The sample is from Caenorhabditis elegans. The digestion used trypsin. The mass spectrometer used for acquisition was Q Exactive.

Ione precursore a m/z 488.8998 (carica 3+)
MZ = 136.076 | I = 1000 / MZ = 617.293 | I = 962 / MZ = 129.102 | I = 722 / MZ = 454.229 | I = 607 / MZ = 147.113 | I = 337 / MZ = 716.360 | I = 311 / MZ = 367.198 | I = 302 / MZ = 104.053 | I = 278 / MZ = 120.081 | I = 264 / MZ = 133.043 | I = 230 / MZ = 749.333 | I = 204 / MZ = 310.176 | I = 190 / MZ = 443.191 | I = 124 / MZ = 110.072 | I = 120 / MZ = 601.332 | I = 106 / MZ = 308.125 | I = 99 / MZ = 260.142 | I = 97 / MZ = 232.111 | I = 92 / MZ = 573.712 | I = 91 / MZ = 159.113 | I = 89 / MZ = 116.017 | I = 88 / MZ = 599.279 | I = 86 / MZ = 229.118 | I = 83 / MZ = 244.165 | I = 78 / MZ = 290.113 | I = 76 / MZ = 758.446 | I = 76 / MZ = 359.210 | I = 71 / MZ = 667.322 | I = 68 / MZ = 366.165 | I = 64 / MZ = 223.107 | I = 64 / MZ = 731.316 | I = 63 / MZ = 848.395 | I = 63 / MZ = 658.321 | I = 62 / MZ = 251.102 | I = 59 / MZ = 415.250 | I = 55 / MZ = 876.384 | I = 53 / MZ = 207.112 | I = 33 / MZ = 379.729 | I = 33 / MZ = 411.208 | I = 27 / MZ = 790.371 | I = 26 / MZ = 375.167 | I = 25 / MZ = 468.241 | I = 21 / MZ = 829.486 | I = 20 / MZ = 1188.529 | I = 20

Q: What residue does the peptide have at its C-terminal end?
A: Lysine [K].

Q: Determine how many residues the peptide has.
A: Length: 12 residues.

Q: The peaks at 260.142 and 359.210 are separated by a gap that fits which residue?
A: The peaks are 99.068 apart, matching valine (V) with residue mass 99.068.

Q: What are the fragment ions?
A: 147.113 (y1 +K), 310.176 (y2 +Y), 367.198 (y3 +G), 454.229 (y4 +S), 617.293 (y5 +Y), 716.360 (y6 +V), 876.384 (y7 +C[Carbamidomethyl]), 667.322 (y11^2), 260.142 (b2 +MK), 359.210 (b3 +V), 749.333 (b6 +ETC[Carbamidomethyl]), 375.167 (b6^2), 848.395 (b7 +V), 129.102 (y1-18), 599.279 (y5-18), 1188.529 (y10-17), 658.321 (y11-18^2), 731.316 (b6-18), 366.165 (b6-18^2), 223.107 (int YS-28), 229.118 (int VE), 251.102 (int YS), 290.113 (int YSG-18), 308.125 (int YSG), 104.053 (immonium M), 133.043 (immonium C(cam)), 136.076 (immonium Y)

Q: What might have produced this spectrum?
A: MKVETC[Carbamidomethyl]VYSGYK (prob. 0.99)